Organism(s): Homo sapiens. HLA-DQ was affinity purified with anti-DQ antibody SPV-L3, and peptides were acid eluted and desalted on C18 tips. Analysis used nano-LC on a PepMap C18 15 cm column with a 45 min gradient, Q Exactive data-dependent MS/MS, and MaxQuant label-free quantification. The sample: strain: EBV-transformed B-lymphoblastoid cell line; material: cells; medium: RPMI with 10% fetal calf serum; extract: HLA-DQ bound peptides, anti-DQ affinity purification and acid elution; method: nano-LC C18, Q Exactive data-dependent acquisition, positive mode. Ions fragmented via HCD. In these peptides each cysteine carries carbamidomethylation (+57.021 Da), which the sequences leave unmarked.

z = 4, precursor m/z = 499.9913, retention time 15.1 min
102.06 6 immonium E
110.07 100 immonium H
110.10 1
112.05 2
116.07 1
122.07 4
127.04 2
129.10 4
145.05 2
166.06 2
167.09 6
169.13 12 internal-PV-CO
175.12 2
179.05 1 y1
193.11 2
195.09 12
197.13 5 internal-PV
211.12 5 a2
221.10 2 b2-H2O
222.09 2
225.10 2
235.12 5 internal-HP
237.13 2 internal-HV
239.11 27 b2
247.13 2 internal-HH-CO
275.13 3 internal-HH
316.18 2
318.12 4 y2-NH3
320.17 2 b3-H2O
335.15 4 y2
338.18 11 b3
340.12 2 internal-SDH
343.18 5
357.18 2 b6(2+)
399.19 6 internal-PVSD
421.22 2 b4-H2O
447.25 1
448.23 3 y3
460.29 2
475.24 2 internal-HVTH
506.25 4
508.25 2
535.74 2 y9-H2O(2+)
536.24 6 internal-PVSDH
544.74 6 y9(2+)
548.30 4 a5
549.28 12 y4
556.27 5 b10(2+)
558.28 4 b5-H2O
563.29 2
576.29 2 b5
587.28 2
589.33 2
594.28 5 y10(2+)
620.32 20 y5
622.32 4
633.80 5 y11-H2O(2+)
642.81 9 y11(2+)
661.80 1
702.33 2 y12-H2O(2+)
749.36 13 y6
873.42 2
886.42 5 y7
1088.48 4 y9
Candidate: THVTHHPVSDHEATLRC
Assignment confidence: confident
Alternative assignments: nothing close
Modifications: only the fixed ones | Formula: C83H129N29O27S | Monoisotopic mass: 1995.9333 Da | Precursor error: +1.4 ppm | Matched intensity: 81% | Bonds covered: 13 of 16 | Stretches of unproven order: T1-H2, T4-H5, S9-D10